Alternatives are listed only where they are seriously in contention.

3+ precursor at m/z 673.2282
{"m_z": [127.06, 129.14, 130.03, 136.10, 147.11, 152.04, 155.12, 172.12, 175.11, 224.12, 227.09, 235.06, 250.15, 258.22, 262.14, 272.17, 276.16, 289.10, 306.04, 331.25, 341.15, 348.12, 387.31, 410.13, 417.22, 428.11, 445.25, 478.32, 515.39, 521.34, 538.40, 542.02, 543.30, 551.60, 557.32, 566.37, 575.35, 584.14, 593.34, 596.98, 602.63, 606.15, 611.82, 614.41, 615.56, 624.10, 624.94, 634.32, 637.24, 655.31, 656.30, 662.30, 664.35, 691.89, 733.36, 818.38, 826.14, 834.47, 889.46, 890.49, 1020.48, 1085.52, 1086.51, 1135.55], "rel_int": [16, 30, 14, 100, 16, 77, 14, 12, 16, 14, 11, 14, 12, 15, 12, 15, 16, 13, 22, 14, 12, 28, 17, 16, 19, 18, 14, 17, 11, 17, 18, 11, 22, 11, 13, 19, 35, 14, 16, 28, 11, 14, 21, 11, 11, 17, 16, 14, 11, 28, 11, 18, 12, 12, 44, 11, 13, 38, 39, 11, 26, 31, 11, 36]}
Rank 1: GNS(ph)DDEHPVAS(ph)DNDEEK
Match confidence: 0.99
PTMs: phosphorylation on S3 and phosphorylation on S11 | Chemical formula: C72H110N22O42P2 | Calculated mass: 2016.6623 Da | Precursor error: +0.2 ppm | Intensity explained: 16% | Backbone bonds with an ion: 5 of 16 | Protein's organism: Mus musculus | Observed mass: 2016.663 Da
Labelled peaks:
129.14	y1-H2O
147.11	y1
155.12	b2-NH3
172.12	b2
258.22	y2-H2O
276.16	y2
445.25	y8-H3PO4(2+)
551.60	b10(2+)
611.82	y11-H3PO4(2+)
634.32	y5
818.38	y7-H3PO4
1085.52	y10-H3PO4

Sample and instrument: Origin (species): Mus musculus. The instrument was Orbitrap Fusion Lumos. Fragment m/z values are accurate only to about 0.5.